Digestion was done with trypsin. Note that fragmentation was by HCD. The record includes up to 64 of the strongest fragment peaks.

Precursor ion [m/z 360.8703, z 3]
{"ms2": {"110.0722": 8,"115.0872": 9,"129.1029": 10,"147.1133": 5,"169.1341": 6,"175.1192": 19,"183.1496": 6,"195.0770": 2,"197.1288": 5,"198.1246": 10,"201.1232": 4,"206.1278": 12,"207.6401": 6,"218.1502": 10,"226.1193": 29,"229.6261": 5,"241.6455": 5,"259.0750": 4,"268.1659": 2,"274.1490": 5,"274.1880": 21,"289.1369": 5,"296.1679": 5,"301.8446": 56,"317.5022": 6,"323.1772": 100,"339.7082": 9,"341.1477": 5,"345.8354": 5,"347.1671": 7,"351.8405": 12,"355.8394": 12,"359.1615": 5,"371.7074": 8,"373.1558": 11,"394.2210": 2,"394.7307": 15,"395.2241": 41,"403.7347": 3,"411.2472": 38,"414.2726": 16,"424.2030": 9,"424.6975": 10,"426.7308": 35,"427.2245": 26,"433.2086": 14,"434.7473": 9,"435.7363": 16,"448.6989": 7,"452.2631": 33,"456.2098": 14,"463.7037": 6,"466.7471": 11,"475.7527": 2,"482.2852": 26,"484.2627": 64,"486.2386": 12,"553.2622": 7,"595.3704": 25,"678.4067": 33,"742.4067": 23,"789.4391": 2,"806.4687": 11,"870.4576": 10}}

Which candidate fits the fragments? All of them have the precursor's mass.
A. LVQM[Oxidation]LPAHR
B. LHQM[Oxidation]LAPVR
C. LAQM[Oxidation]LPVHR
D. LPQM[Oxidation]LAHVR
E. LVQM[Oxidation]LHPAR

Final answer: D, LPQM[Oxidation]LAHVR. The b and y ions that match come to 2 for A, 3 for B, 4 for C, 13 for D and 2 for E.

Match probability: 99%
Marked peaks: y8³⁺ at 323.1772 | y8²⁺ at 484.2627 | y3 at 411.2472 | y8-CH4SO²⁺ at 452.2631 | y6-CH4SO at 678.4067 | y4 at 482.2852 | y7-NH3²⁺ at 427.2245 | y5 at 595.3704 | y6 at 742.4067 | y2 at 274.1880 | y1 at 175.1192 | y7²⁺ at 435.7363 | b4 at 486.2386 | y3²⁺ at 206.1278 | int. PQM[Oxidation] at 373.1558 | y7-CH4SO at 806.4687 | y7 at 870.4576 | y6-CH4SO²⁺ at 339.7082 | y6²⁺ at 371.7074 | imm. H at 110.0722 | a2 at 183.1496 | y4²⁺ at 241.6455 | y7-CH4SO²⁺ at 403.7347 | y3-NH3 at 394.2210 | y8-NH3²⁺ at 475.7527